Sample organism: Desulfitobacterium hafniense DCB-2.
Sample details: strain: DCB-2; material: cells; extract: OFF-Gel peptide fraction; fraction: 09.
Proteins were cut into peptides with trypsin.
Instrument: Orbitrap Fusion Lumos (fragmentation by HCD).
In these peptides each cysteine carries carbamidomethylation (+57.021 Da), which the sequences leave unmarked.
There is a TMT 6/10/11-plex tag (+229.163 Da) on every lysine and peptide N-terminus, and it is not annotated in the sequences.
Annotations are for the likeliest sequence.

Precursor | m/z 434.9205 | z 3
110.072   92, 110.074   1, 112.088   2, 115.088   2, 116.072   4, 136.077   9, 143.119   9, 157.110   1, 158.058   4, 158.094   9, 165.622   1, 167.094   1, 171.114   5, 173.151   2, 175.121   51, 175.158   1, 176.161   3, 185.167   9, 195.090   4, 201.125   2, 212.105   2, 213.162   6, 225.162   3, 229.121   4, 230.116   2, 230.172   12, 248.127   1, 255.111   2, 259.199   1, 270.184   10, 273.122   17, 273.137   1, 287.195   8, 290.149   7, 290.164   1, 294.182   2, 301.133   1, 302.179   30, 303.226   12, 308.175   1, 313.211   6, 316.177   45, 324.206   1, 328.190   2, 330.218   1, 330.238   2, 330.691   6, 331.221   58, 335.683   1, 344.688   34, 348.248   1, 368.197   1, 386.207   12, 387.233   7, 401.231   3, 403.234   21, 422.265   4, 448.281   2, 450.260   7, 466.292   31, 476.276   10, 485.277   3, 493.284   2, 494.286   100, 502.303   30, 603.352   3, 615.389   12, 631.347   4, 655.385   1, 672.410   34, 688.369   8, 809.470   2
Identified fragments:
175.121 y1
290.149 y2
403.234 y3
502.303 y4
615.389 y5
672.410 y6
809.470 y7
331.221 b1
494.286 b2
631.347 b3
316.177 b3(2+)
688.369 b4
344.688 b4(2+)
401.231 b5(2+)
157.110 y1-H2O
158.094 y1-NH3
273.122 y2-NH3
386.207 y3-NH3
485.277 y4-NH3
655.385 y6-NH3
476.276 b2-H2O
335.683 b4-H2O(2+)
303.226 a1
466.292 a2
603.352 a3
143.119 int(GL-CO)
167.094 int(HG-CO)
171.114 int(GL)
185.167 int(LV-CO)
195.090 int(HG)
201.125 int(LD-CO)
213.162 int(LV)
229.121 int(LD)
270.184 int(GLV)
273.137 int(YH-CO)
301.133 int(YH)
308.175 int(HGL)
328.190 int(VLD)
110.072 immonium H
112.088 immonium R-NH3
136.077 immonium Y
230.172 whole tag
Putative peptide: TYHGLVLDR
Est. probability: 0.99
Modified residues: only the fixed ones
Chemical formula: C56[13C]4H96N15[15N]O16
Precursor mass error: +7.8 ppm
Matched intensity: 86%
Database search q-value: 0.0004
Taxon: Desulfitobacterium hafniense
Order not fixed by the main ion series: none